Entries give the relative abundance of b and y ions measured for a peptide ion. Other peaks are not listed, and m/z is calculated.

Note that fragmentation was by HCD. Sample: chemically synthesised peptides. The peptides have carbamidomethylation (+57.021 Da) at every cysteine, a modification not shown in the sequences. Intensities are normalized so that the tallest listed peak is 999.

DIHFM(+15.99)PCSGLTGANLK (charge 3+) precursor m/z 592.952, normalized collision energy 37
147.113 80 y1
229.118 30 b2
260.197 110 y2
330.644 130 b5++
366.177 529 b3
374.240 160 y3
379.171 40 b6++
445.277 90 y4
502.298 420 y5
513.246 509 b4
603.346 699 y6
660.281 999 b5
716.430 100 y7
757.334 40 b6
773.452 220 y8
860.484 260 y9
1020.514 40 y10
1061.418 100 b9

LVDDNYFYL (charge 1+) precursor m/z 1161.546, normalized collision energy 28
213.160 130 b2
295.165 180 y2
328.187 100 b3
442.234 50 y3
443.214 190 b4
557.257 340 b5
605.297 90 y4
720.320 999 b6
867.388 350 b7
1030.452 170 b8

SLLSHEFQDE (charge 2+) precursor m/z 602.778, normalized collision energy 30
148.060 599 y1
201.123 749 b2
263.087 999 y2
314.207 60 b3
391.146 80 y3
407.708 20 b7++
471.738 30 b8++
502.720 20 y8++
529.251 60 b9++
538.214 20 y4
538.298 100 b5
667.341 460 b6
804.316 100 y6
814.409 509 b7
891.348 250 y7
942.468 549 b8
1004.432 460 y8
1057.495 330 b9

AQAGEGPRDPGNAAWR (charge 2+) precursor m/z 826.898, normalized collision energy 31
175.119 170 y1
200.103 100 b2
271.140 30 b3
361.198 30 y2
432.235 30 y3
514.226 10 b6
570.289 30 y10++
575.765 20 b12++
598.800 280 y11++
611.278 30 b7
646.803 10 b14++
767.379 30 b8
771.390 999 y7
882.406 749 b9
886.417 30 y8
1150.524 20 b12
1221.561 30 b13
1292.598 70 b14
1478.677 30 b15

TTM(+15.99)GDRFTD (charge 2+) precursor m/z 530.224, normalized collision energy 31
134.045 100 y1
203.103 460 b2
235.092 150 y2
350.138 20 b3
382.161 20 y3
413.182 90 b7++
429.177 260 y7++
463.705 50 b8++
479.700 330 y8++
538.262 80 y4
653.289 80 y5
678.288 50 b6
710.310 919 y6
825.356 70 b7
857.346 999 y7
926.404 10 b8
958.393 70 y8

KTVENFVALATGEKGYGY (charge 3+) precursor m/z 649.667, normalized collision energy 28
182.081 470 y1
239.103 260 y2
360.190 60 b6++
409.724 210 b7++
437.701 120 y8++
445.243 310 b8++
458.261 20 b4
459.187 20 y4
473.219 50 y9++
501.785 150 b9++
537.303 50 b10++
572.304 80 b5
587.282 110 y5
587.827 60 b11++
716.325 100 y6
719.372 440 b6
773.346 569 y7
818.441 330 b7
854.949 100 b16++
874.394 639 y8
883.460 80 b17++
889.478 999 b8
945.431 360 y9
1002.562 250 b9
1058.515 70 y10
1073.599 160 b10
1129.552 90 y11
1174.647 10 b11

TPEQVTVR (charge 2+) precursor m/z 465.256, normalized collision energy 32
175.119 120 y1
199.108 270 b2
274.187 50 y2
328.150 50 b3
375.235 240 y3
414.732 999 y7++
456.209 10 b4
474.303 290 y4
555.277 10 b5
602.362 509 y5
731.405 519 y6
828.457 120 y7

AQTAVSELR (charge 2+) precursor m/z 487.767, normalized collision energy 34
175.119 110 y1
200.103 350 b2
288.203 240 y2
301.151 70 b3
417.246 50 y3
504.278 380 y4
603.346 370 y5
674.383 380 y6
775.431 999 y7